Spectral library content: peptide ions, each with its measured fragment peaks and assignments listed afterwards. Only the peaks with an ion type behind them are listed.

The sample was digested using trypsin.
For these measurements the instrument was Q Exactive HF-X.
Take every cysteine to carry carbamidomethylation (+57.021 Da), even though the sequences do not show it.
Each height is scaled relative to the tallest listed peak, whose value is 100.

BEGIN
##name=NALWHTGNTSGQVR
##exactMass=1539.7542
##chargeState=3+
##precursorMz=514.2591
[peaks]
101.071/13 "imm(Q)"
110.072/100 "imm(H)"
158.092/67 "a2+"
159.091/17 "imm(W)"
175.119/41 "y1+"
186.087/34 "b2+"
239.113/8 "internal HT"
257.161/10 "y2-NH3+"
299.170/13 "b3+"
324.146/32 "internal WH"
437.229/9 "internal LWH"
459.267/44 "y4+"
498.242/26 "b9++"
519.757/35 "y10-H2O++"
528.762/38 "y10++"
546.298/38 "y5+"
612.797/15 "y11-H2O++"
613.291/18 "y11-NH3++"
621.804/8 "y11++"
647.350/15 "y6+"
678.342/8 "y12++"
761.392/7 "y7+"
818.414/34 "y8+"
901.452/13 "y9-H2O+"
902.438/8 "y9-NH3+"
919.459/54 "y9+"
1056.519/16 "y10+"
END
Est. probability: 99%

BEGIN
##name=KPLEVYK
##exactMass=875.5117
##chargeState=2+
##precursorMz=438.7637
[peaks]
101.108/4 "a1+"
129.102/100 "y1-H2O+"
130.086/15 "y1-NH3+"
136.076/6 "imm(Y)"
147.113/17 "y1+"
275.171/3 "b5-H2O++"
310.176/4 "y2+"
340.187/7 "internal PLE"
374.715/6 "y6++"
409.244/2 "y3+"
430.249/6 "parent-NH3++"
538.289/4 "y4+"
602.320/3 "internal PLEVY"
651.372/4 "y5+"
730.414/3 "b6+"
748.425/23 "y6+"
END
Est. probability: 99%

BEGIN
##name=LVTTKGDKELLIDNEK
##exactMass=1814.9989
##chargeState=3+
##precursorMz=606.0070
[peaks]
102.055/4 "imm(E)"
129.102/60 "y1-H2O+"
130.086/11 "y1-NH3+"
147.113/17 "y1+"
173.128/3 "internal VT-CO"
175.108/4 "internal TT-CO"
185.165/100 "a2+"
199.180/6 "internal LL-CO"
201.123/4 "internal VT"
203.102/4 "internal TT"
213.160/31 "b2+"
227.175/4 "internal LL"
230.150/9 "internal TK"
244.093/3 "internal NE"
258.144/6 "y2-H2O+"
276.155/5 "y2+"
314.207/3 "b3+"
373.171/4 "y3-NH3+"
390.198/18 "y3+"
486.771/4 "b9++"
488.197/4 "y4-NH3+"
505.224/22 "y4+"
535.288/6 "y14+++"
568.314/3 "y15+++"
618.308/37 "y5+"
637.337/4 "y11++"
701.382/12 "y12++"
731.393/29 "y6+"
751.906/12 "y13++"
793.426/6 "y14-H2O++"
793.922/9 "y14-NH3++"
802.430/47 "y14++"
844.478/17 "y7+"
851.965/9 "y15++"
972.533/5 "b9+"
973.522/8 "y8+"
1101.618/4 "y9+"
1273.661/10 "y11+"
END
Est. probability: 99%